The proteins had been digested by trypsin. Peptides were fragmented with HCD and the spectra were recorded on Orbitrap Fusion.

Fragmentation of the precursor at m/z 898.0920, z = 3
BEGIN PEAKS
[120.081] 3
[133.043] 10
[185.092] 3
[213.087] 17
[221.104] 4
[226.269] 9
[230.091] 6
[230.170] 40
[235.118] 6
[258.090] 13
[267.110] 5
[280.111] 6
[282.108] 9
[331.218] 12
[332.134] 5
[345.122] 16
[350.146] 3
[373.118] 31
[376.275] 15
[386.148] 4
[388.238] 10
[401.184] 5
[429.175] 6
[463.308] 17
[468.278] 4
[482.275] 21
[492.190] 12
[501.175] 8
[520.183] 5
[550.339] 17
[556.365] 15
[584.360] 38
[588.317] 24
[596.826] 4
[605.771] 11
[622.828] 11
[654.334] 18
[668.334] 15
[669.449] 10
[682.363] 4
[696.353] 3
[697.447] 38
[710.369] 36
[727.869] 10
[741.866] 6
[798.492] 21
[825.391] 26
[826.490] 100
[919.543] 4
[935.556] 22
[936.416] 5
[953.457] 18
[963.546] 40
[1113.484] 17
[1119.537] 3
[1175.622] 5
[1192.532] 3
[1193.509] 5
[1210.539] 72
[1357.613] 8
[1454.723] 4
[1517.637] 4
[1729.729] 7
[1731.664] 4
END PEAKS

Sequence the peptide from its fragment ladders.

Precursor: m/z 898.0920; charge: 3+; neutral mass: 2691.254 Da.

Here is the y series, read from the C-terminus and starting from water plus a proton (19.018):
y1 376.275: +357.257 = K(+229.16)
y2 463.308: +87.033 = S
y3 550.339: +87.031 = S
y4 710.369: +160.030 = C(+57.02)
y5 825.391: +115.022 = D
y6 953.457: +128.066 = Q
y7 1113.484: +160.027 = C(+57.02)
y8 1210.539: +97.055 = P
y9 1357.613: +147.074 = F
y10 1517.637: +160.024 = C(+57.02)
y12 1729.729: +212.092 = a gap (could be D + P, in either order)
End of the y ladder to MH+: 962.53 = unidentified residues

Reading the b ions from the N-terminus, with a proton (1.007) as the start:
b1 331.218: +330.211 = T with the terminal +229.16
b2 388.238: +57.020 = G
b4 584.360: +196.122 = a gap (could be P + V, in either order)
b5 697.447: +113.087 = L/I
b6 826.490: +129.043 = E
b7 963.546: +137.056 = H
b9 1175.622: +212.076 = a gap (could be D + P, in either order)

What the steps support is (tmt)-TG{196.122}LEH{212.076}C(cam)FPC(cam)QDC(cam)SSK(tmt); they leave the rest open. I and L are not distinguished.

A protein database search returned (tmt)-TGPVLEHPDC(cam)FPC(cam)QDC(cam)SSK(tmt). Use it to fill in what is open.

PV accounts for the 196.122 gap (calc. 196.121).
PD accounts for the 212.076 gap (calc. 212.080).
Total: 2691.250 Da calculated, 2691.254 Da from the precursor.

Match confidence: almost certain
Ion assignments: 376.275 y1, 463.308 y2, 550.339 y3, 710.369 y4, 825.391 y5, 953.457 y6, 1113.484 y7, 1210.539 y8, 605.771 y8++, 1357.613 y9, 1517.637 y10, 1729.729 y12, 331.218 b1, 388.238 b2, 584.360 b4, 697.447 b5, 826.490 b6, 963.546 b7, 482.275 b7++, 1175.622 b9, 588.317 b9++, 668.334 b10++, 741.866 b11++, 1192.532 y8-H2O, 1193.509 y8-NH3, 556.365 a4, 669.449 a5, 798.492 a6, 935.556 a7, 185.092 internal-PD-CO, 213.087 internal-PD, 235.118 internal-HP, 258.090 internal-PC(cam), 267.110 internal-EH, 350.146 internal-HPD, 373.118 internal-PDC(cam), 386.148 internal-PC(cam)Q, 501.175 internal-PC(cam)QD, 520.183 internal-PDC(cam)F, 120.081 immonium F, 133.043 immonium C(cam), 230.170 cleaved tag